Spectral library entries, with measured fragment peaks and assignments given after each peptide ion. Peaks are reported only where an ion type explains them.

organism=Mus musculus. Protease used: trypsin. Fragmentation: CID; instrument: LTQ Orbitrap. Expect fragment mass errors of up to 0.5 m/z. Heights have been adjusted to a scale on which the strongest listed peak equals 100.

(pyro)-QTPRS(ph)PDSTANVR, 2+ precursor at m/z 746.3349
[860.34, 3] [y8 M+1]; [859.33, 7] [y8]; [846.20, 4] [b7 M+1]; [845.27, 6] [b7]; [737.48, 30] [precursor-H2O++]; [697.57, 100] [precursor-H3PO4++]; [648.21, 4] [y6 M+1]; [647.29, 10] [y6]; [535.26, 4] [b5-H3PO4]
Probability correct: 0.90
Other candidates: (pyro)-QT(ph)PRSPDSTANVR (0.05)